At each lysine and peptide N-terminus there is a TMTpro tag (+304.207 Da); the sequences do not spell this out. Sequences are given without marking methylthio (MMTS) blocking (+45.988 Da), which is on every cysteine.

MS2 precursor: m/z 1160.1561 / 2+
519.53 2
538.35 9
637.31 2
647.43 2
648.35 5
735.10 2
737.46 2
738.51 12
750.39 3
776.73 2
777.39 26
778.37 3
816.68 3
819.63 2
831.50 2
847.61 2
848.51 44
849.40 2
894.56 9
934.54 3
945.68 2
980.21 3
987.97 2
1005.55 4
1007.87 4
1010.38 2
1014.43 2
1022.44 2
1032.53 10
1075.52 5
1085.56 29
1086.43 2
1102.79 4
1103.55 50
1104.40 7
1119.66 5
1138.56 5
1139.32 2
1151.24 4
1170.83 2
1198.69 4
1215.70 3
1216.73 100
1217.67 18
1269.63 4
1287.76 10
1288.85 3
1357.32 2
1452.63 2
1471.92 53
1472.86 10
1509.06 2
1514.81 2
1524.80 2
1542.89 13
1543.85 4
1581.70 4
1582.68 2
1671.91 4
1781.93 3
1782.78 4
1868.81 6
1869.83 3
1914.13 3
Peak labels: 1216.73 (y9+) | 1471.92 (y12+) | 1103.55 (b8+) | 848.51 (b5+) | 1085.56 (b8-H2O+) | 777.39 (b4+) | 1217.67 (y9+ iso1) | 1542.89 (y13+) | 738.51 (y4+) | 1472.86 (y12+ iso1) | 1032.53 (b7+) | 1287.76 (y10+) | 538.35 (y2+) | 894.56 (y6+) | 1104.40 (b8+ iso1) | 648.35 (b3+) | 1119.66 (y8+) | 1075.52 (a8+) | 1151.24 (prec-H2O++) | 1543.85 (y13+ iso1) | 1581.70 (b13+) | 1005.55 (y7-NH3+) | 1671.91 (y14+) | 1198.69 (y9-H2O+) | 1781.93 (b15+) | 1914.13 (y16+) | 1288.85 (y10+ iso1) | 778.37 (b4+ iso1) | 1014.43 (b7-H2O+) | 1582.68 (b13+ iso1) | 849.40 (b5+ iso1) | 1086.43 (b8-H2O+ iso1) | 637.31 (y3+) | 1524.80 (y13-H2O+)
Likeliest peptide: TLEEAPSAPPQGVTVSK, secure
Mods: only the fixed ones
Chemical formula: C90[13C]14H173N21[15N]4O33
Theoretical neutral mass: 2318.2979 Da
Precursor error: -0.1 ppm
Backbone bonds with an ion: 11 of 16
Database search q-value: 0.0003
Protein: Roundabout homolog 1 (ROBO1, Q9Y6N7)
Location: 770-786
Organism: Homo sapiens
Neutral mass: 2318.298 Da
Order not shown by the fragments: L2-E3, P6-S7, P10-Q11, G12-V13, S16-K17

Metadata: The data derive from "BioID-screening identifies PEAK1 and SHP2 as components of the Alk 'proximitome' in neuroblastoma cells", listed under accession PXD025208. The biological source of the sample is Homo sapiens. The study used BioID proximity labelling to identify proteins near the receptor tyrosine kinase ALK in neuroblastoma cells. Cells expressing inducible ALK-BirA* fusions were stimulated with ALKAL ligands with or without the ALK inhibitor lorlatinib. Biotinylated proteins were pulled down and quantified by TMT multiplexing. Conditions of this sample: strain: neuroblastoma cell line expressing inducible ALK-BirA*; material: cells; extract: streptavidin pull-down of biotinylated proteins. The proteins were cleaved with trypsin. Fragmentation by CID; spectra measured on Orbitrap Fusion Lumos. Fragment m/z values are accurate only to about 0.5.